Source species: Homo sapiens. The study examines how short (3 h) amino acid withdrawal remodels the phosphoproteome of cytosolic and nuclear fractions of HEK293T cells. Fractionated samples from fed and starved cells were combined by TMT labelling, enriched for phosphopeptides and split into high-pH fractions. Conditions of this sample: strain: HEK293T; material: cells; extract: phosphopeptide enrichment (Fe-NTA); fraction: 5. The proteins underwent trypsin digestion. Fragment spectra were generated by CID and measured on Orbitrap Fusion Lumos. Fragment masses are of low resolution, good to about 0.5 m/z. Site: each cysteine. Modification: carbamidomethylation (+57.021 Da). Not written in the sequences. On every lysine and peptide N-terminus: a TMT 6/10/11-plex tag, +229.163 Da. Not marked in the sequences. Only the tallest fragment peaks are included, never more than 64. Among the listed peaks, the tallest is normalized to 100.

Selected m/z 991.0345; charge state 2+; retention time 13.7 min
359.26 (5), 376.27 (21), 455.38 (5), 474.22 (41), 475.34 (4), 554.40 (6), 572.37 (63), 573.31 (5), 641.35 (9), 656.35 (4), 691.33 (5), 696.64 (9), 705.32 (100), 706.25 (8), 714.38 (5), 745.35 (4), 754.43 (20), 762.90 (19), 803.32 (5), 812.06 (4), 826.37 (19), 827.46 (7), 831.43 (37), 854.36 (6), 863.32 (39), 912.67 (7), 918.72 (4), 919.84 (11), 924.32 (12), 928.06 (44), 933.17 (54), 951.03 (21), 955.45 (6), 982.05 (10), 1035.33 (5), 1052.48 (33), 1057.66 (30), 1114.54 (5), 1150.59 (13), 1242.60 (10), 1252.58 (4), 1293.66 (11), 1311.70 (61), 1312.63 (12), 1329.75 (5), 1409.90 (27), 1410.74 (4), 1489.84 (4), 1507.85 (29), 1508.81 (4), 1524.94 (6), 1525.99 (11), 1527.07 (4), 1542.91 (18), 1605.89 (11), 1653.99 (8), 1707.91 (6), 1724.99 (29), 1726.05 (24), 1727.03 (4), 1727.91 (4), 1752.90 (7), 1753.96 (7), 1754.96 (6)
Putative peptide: EDKPEGQS[Phospho]PVK, 99%
Share of listed intensity explained: 52% | Bonds covered: 9 of 10 | Protein match: (E3-independent) E2 ubiquitin-conjugating enzyme (UBE2O, Q9C0C9) | Measured neutral mass: 1980.054 Da | Order not shown by the fragments: P4-E5
Ion assignments:
y1 376.27
b2 474.22
y2 475.34
y3-H2O 554.40
y3 572.37
y3 isotope 573.31
y4-H3PO4 641.35
b8-H3PO4++ 656.35
y9++ or b10-H3PO4++ 754.43
y10-H3PO4++ 762.90
y10++ 812.06
y6-H3PO4 826.37
y6-H3PO4 isotope 827.46
b3 831.43
y6 924.32
y7-H3PO4 955.45
precursor-H2O++ 982.05
y8-H3PO4 1052.48
b5 1057.66
b6 1114.54
y8 1150.59
b7 1242.60
b8-H3PO4 1311.70
b8-H3PO4 isotope 1312.63
y9-H3PO4 1409.90
y9-H3PO4 isotope 1410.74
y9-H2O 1489.84
y9 or b10-H3PO4 1507.85
y10-H3PO4 1524.94
b10 or y10-NH3 1605.89